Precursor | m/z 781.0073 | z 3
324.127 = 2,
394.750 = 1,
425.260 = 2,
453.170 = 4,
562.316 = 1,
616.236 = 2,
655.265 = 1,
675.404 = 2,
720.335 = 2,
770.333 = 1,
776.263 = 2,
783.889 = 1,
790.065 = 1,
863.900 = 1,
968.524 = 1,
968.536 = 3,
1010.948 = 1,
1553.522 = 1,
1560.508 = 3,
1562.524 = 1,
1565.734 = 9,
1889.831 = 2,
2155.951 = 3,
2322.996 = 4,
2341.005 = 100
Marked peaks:
425.260,y(3) +IHR
562.316,y(4) +H
675.404,y(5) +L
394.750,y(6)++ +L
1565.734,y(12)
324.127,b(3) +GEH
453.170,b(4) +E
616.236,b(5) +Y
776.263,b(6) +C(+57.02)
1553.522,b(12)
2341.005,parent
Candidate: GEHEYC(+57.02)PFC(+57.02)DEELLHIHR [0.90]
Molecular formula: C101H145N29O32S2
Precursor mass error: -2.2 ppm
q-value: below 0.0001
Source protein: Anaerobic ribonucleoside-triphosphate reductase (Amuc_0862, B2UQG0)
Protein positions: 679-696
Organism: Akkermansia muciniphila
Order not fixed by the main ion series: G1-H3, P7-E12, I16-R18

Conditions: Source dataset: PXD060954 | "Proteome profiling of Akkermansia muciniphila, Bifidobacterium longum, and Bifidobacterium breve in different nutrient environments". The sample was obtained from Akkermansia muciniphila ATCC BAA-835. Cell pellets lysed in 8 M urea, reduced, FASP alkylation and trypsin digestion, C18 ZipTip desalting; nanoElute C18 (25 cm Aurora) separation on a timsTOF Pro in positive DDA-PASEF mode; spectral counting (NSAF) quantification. Experimental condition: strain: ATCC BAA-835; treatment: monoculture; medium: BHI base medium; material: cell pellet; time: 24 h. Enzymatic digestion was performed using trypsin. MS instrument: timsTOF Pro.